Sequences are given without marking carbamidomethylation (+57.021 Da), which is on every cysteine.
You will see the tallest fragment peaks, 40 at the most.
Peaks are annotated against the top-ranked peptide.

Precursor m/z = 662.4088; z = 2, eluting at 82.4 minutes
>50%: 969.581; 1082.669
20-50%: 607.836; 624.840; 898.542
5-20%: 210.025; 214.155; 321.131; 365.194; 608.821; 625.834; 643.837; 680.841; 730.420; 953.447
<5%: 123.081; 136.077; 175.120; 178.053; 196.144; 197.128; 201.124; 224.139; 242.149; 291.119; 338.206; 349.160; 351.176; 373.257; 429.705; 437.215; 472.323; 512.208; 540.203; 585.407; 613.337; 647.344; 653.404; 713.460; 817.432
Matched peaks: y(1) 175.120; y(3) 373.257; y(4) 472.323; y(5) 585.407; y(6) 713.460; y(8) 898.542; y(9) 969.581; y(10) 1082.669; b(2) 242.149; b(2)-H2O 224.139; b(3)-NH3 338.206; a(2) 214.155; parent-H2O²⁺ 653.404
Matches:
1) QILAGQQIVVVR (0.99)
PTMs: none | Molecular formula: C59H106N18O16 | Precursor mass error: -0.3 ppm | Intensity explained: 56% | Bonds covered: 8 of 11 | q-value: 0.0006 | Neutral mass: 1322.803 Da

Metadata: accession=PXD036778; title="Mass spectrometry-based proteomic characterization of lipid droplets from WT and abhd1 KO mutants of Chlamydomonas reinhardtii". organism=Chlamydomonas reinhardtii. Recorded for this sample: material: isolated lipid droplets; treatment: nitrogen starvation; genotype: abhd1-2 knockout. Protein digestion was performed with trypsin. The experiment used Q Exactive HF as its mass spectrometer.